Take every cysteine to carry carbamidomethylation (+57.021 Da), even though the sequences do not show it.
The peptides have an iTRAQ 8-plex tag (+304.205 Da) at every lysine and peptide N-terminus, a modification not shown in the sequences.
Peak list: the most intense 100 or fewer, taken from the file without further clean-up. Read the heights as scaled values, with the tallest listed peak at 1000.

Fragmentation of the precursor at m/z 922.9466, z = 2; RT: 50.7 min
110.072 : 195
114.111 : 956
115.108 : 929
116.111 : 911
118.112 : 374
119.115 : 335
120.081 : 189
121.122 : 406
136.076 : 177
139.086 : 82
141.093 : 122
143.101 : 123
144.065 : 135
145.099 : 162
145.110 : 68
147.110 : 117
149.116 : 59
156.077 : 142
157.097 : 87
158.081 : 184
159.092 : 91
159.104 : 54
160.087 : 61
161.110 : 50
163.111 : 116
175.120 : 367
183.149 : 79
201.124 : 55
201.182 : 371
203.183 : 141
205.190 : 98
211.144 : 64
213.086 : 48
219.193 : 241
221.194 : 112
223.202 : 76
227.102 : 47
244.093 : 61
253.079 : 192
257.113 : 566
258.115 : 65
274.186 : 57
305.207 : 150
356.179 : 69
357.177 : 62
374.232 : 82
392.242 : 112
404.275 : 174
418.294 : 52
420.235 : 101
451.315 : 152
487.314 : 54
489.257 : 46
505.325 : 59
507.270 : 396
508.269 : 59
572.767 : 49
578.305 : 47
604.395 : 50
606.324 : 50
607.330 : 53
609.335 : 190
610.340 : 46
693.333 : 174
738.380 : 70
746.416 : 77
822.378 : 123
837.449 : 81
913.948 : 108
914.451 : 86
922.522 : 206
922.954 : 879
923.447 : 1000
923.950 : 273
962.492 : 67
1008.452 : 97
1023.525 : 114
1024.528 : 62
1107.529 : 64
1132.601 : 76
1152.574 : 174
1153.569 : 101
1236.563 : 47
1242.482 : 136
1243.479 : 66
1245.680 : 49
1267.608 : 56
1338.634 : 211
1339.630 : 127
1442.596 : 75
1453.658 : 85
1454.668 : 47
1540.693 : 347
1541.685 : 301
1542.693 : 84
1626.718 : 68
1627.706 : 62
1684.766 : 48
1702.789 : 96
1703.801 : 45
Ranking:
1. SDADEWVESFTVR, probability 99%
PTMs: only the fixed ones; Elemental formula: C74[13C]7H121N20[15N]O28; Monoisotopic mass: 1843.8895 Da; Error: -5.9 ppm; Backbone bonds with an ion: 10 of 12; Protein: Putative hemocytin (C7M84_019118, A0A3R7P7D5); Species: Penaeus vannamei; Neutral mass: 1843.879 Da
Annotated peaks: 923.447 -> precursor 2+ M+1 | 114.111 -> tag reporter | 115.108 -> tag reporter | 116.111 -> tag reporter | 922.954 -> precursor 2+ | 121.122 -> tag reporter | 507.270 -> b2 | 118.112 -> tag reporter | 175.120 -> y1 | 119.115 -> tag reporter | 923.950 -> precursor 2+ M+2 | 1338.634 -> y11 | 609.335 -> y5 | 1152.574 -> y9 | 693.333 -> b4 | 1339.630 -> y11 M+1 | 822.378 -> b5 | 1023.525 -> y8 | 392.242 -> b1 | 913.948 -> precursor-H2O 2+ | 1153.569 -> y9 M+1 | 1008.452 -> b6 | 159.092 -> immonium W | 914.451 -> precursor-H2O 2+ M+1 | 1453.658 -> y12 | 837.449 -> y7 | 738.380 -> y6 | 1107.529 -> b7 | 1024.528 -> y8 M+1 | 508.269 -> b2 M+1 | 274.186 -> y2 | 1267.608 -> y10 | 578.305 -> b3 | 1236.563 -> b8 | 1454.668 -> y12 M+1 | 610.340 -> y5 M+1 | 489.257 -> b2-H2O

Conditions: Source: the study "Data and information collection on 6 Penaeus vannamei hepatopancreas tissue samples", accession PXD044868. The sample comes from Penaeus vannamei. Recorded for this sample: material: hepatopancreas; treatment: white spot syndrome virus infection; time: 12 h post infection. Digested with trypsin. The experiment used Q Exactive HF as its mass spectrometer.